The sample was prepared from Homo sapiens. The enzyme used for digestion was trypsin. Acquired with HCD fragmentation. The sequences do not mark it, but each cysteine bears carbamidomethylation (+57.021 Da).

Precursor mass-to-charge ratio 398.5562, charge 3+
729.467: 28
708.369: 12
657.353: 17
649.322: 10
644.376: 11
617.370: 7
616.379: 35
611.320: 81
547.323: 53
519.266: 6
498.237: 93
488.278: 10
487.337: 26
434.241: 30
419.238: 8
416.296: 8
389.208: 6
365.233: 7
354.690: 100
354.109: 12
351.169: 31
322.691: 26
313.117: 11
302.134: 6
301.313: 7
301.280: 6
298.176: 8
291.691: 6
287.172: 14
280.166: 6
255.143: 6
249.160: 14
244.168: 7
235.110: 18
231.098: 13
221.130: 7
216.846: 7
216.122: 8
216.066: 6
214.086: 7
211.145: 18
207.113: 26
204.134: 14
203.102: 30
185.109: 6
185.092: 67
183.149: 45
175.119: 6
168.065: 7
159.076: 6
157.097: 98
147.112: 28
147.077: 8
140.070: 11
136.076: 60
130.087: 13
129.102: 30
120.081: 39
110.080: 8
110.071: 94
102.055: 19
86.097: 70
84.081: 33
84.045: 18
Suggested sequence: TEAYLEAIRK (near certain)
PTMs: none | Mass error: +1.3 ppm | Cleavages seen: 7 of 9 | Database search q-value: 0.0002
Peak annotations:
* 86.10 = immonium L/I
* 136.08 = immonium Y
* 616.38 = y5
* 84.08 = immonium K-NH3
* 129.10 = y1-H2O
* 203.10 = a2
* 147.11 = y1
* 729.47 = y6
* 487.34 = y4
* 102.06 = immonium E
* 84.05 = immonium E-H2O
* 231.10 = b2
* 130.09 = y1-NH3
* 416.30 = y3
* 365.23 = y6^2
* 244.17 = y4^2
* 302.13 = b3
Looks chimeric with: SPLFM(+15.99)GK (2+), giving b2 185.09, y2 204.13, b3 298.18, y3 351.17, y4 498.24, y5 611.32, y6 708.37